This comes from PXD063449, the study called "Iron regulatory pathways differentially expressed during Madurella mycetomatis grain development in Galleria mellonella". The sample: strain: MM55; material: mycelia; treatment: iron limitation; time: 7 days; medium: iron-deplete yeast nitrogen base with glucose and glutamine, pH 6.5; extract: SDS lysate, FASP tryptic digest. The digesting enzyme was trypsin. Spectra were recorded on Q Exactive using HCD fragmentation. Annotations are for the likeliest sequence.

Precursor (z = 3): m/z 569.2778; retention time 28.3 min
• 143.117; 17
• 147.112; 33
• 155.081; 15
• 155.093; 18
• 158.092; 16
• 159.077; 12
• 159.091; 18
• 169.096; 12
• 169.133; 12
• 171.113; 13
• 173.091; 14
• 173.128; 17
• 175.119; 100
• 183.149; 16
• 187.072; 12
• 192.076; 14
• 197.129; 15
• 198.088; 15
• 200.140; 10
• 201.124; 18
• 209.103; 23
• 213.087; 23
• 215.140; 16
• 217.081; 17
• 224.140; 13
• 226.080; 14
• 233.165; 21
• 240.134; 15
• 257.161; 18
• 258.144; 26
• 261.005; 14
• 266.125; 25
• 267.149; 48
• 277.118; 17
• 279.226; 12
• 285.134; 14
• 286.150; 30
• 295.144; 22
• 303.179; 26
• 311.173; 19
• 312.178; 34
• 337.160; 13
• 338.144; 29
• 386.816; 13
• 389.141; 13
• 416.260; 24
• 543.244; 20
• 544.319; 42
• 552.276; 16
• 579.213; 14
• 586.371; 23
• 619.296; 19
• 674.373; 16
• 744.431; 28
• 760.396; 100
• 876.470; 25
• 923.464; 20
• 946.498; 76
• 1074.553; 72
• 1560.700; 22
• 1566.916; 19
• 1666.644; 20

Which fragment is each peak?
175.119	y1
303.179	y2
416.260	y3
544.319	y4
760.396	y6
946.498	y8
1074.553	y9
295.144	b2
158.092	y1-NH3
286.150	y2-NH3
267.149	a2
337.160	internal AHQ
338.144	internal EAH

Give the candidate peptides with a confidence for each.
FFEAHQSVSEQLQR
Est. probability: 90%
Lower-ranked matches: none found

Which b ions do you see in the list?
b2.